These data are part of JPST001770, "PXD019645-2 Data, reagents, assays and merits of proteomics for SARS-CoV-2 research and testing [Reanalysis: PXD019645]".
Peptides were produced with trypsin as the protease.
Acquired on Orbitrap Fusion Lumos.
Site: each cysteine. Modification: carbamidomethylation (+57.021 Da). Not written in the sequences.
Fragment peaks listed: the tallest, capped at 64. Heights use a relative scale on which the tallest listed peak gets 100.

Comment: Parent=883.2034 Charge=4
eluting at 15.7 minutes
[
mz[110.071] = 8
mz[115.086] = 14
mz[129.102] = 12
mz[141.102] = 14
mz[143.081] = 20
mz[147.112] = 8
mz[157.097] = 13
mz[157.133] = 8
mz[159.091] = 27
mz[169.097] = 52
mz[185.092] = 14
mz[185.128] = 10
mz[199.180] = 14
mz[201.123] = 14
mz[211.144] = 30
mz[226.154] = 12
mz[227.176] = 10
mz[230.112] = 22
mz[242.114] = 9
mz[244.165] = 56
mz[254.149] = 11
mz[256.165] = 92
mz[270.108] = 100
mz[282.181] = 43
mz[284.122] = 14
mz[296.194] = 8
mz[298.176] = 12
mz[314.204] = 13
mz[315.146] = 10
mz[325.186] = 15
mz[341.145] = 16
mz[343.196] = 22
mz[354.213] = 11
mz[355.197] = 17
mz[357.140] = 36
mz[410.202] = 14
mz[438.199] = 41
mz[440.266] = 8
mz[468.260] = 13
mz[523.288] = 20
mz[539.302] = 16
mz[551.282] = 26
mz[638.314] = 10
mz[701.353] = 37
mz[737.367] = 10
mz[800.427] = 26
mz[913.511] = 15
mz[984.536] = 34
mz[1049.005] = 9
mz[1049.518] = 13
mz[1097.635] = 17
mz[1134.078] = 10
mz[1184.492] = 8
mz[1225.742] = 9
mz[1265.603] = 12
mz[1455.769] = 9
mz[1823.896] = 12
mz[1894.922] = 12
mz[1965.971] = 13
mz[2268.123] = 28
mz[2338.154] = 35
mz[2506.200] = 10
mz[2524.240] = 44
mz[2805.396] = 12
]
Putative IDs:
1) AALLSPGDPAIWAGLMAACHADDKLALVNNTQPK | fairly high, 95%
Molecular formula: C155H249N43O47S2; Mass error: -0.4 ppm; Share of listed intensity explained: 84%; Backbone bonds with an ion: 20 of 33; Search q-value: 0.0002; Neutral mass: 3528.784 Da
Labelled peaks: internal PGD = 270.108, b3+ = 256.165, y2+ = 244.165, internal PA = 169.097, y23+ = 2524.240, internal PAI = 282.181, internal PGDPA = 438.199, y6+ = 701.353, internal SPGD = 357.140, y22+ = 2338.154, y9+ = 984.536, imm. W = 159.091, y7+ = 800.427, internal PGDPAI = 551.282, internal TQ = 230.112, b2+ = 143.081, y3-NH3+ = 355.197, y10+ = 1097.635, internal GDPA = 341.145, y8+ = 913.511, internal DPA = 284.122, internal PA-CO = 141.102, a2+ = 115.086, internal LS = 201.123, internal SP = 185.092, internal LL-CO = 199.180, y18+ = 1965.971, internal SP-CO = 157.097, internal LLS = 314.204, internal PAIW = 468.260, y2-H2O+ = 226.154, y1-H2O+ = 129.102, y26+ = 2805.396, y17+ = 1894.922, internal LSP = 298.176, y16+ = 1823.896, y3-H2O+ = 354.213, internal AL = 185.128, internal WAG = 315.146, y21++ = 1134.078, y20+++ = 737.367, y23-H2O+ = 2506.200, internal LL = 227.176, y13+ = 1455.769, internal SPG = 242.114, y11+ = 1225.742, y19++ = 1049.005, y1+ = 147.112, internal AL-CO = 157.133, imm. H = 110.071, internal LLS-H2O = 296.194